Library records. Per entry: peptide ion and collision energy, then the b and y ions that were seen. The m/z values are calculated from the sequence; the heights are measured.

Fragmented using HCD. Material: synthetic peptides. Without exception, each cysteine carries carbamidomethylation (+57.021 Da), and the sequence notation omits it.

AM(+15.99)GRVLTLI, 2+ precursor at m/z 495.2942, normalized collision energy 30
132.10,490 [y1]
219.08,50 [b2]
245.19,380 [y2]
322.68,90 [b6 2+]
346.23,30 [y3]
373.20,280 [b7 2+]
429.75,60 [b8 2+]
432.20,30 [b4]
531.27,70 [b5]
644.35,310 [b6]
745.40,1000 [b7]
771.51,220 [y7]
858.49,640 [b8]

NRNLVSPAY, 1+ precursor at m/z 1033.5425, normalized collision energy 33
271.15,403 [b2]
350.17,1000 [y3]
385.19,463 [b3]
437.20,911 [y4]
597.35,507 [b5]
684.38,448 [b6]
852.47,343 [b8]

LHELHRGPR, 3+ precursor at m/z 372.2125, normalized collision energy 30
175.12,76 [y1]
251.15,197 [b2]
311.68,61 [y5 2+]
329.19,91 [y3]
368.22,303 [y6 2+]
380.19,45 [b3]
432.74,1000 [y7 2+]
501.27,591 [y8 2+]

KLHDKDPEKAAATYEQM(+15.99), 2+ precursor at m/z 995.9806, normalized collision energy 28
294.11,444 [y2]
379.25,222 [b3]
423.15,111 [y3]
494.27,444 [b4]
586.22,222 [y4]
622.37,222 [b5]
687.27,111 [y5]
737.39,1000 [b6]
784.91,222 [b14 2+]
829.34,111 [y7]
849.43,333 [b15 2+]
875.39,333 [y15 2+]
913.46,1000 [b16 2+]
931.93,111 [y16 2+]
963.49,111 [b8]
1091.58,111 [b9]
1233.66,111 [b11]
1254.57,444 [y11]
1304.70,222 [b12]

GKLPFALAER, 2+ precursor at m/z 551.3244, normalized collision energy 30
175.12,30 [y1]
186.12,370 [b2]
299.21,320 [b3]
375.20,20 [y3]
402.22,190 [y7 2+]
458.77,100 [y8 2+]
488.28,30 [y4]
522.81,10 [y9 2+]
559.32,60 [y5]
706.39,70 [y6]
803.44,1000 [y7]
916.53,130 [y8]

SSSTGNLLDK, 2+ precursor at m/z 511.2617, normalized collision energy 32
147.11,210 [y1]
175.07,490 [b2]
262.14,290 [y2]
375.22,210 [y3]
380.71,30 [y7 2+]
488.31,120 [y4]
602.35,130 [y5]
659.37,680 [y6]
760.42,540 [y7]
847.45,1000 [y8]
934.48,80 [y9]

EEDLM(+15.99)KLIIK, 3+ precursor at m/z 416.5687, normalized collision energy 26
147.11,420 [y1]
187.14,30 [y3 2+]
243.69,10 [y4 2+]
259.09,30 [b2]
260.20,350 [y2]
307.73,160 [y5 2+]
373.28,370 [y3]
381.25,550 [y6 2+]
437.79,450 [y7 2+]
486.36,190 [y4]
495.31,1000 [y8 2+]
559.83,110 [y9 2+]
614.46,120 [y5]
761.50,90 [y6]
875.42,20 [b7]

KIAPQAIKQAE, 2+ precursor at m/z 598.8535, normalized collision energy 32
148.06,261 [y1]
219.10,203 [y2]
242.19,159 [b2]
313.22,507 [b3]
347.16,159 [y3]
442.75,406 [y8 2+]
475.25,594 [y4]
478.26,188 [y9 2+]
489.81,217 [b9 2+]
525.33,159 [b10 2+]
538.33,261 [b5]
588.34,174 [y5]
609.37,246 [b6]
659.37,203 [y6]
722.46,406 [b7]
787.43,101 [y7]
850.55,435 [b8]
884.48,1000 [y8]
955.52,580 [y9]

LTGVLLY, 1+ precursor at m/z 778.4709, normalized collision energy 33
182.08,50 [y1]
215.14,220 [b2]
272.16,220 [b3]
295.17,150 [y2]
371.23,1000 [b4]
408.25,50 [y3]
484.31,680 [b5]
597.40,70 [b6]